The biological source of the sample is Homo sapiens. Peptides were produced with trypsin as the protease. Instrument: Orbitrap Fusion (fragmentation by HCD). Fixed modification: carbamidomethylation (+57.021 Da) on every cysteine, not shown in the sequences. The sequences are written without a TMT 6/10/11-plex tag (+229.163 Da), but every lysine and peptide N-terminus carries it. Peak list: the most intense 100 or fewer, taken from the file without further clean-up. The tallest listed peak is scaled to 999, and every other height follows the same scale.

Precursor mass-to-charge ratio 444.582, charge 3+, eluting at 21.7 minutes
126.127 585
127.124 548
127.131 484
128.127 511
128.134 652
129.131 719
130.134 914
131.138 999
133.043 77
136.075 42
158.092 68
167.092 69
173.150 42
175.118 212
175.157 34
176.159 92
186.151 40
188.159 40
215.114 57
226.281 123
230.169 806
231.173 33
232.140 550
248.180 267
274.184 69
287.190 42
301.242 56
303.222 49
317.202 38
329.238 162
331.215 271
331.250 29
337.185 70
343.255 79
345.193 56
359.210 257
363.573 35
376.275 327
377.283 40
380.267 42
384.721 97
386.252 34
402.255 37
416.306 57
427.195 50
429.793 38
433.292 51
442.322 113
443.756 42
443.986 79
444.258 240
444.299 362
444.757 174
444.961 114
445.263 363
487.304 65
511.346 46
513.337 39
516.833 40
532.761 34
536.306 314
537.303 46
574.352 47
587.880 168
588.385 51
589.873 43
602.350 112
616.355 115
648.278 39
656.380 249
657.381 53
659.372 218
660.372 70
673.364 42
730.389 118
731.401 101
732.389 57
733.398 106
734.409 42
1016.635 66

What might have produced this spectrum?
  VICGHCK (prob. 99%)

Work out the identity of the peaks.
| m/z | ion |
|---|---|
| 126.127 | reporter |
| 127.124 | reporter |
| 127.131 | reporter |
| 128.127 | reporter |
| 128.134 | reporter |
| 129.131 | reporter |
| 130.134 | reporter |
| 131.138 | reporter |
| 133.043 | C(cam) immonium |
| 230.169 | whole tag |
| 231.173 | whole tag iso1 |
| 301.242 | a1 |
| 329.238 | b1 |
| 337.185 | y3 2+ |
| 376.275 | y1 |
| 442.322 | b2 |
| 536.306 | y2 |
| 574.352 | a3 |
| 602.350 | b3 |
| 659.372 | b4 |
| 660.372 | b4 iso1 |
| 673.364 | y3 |
| 730.389 | y4 |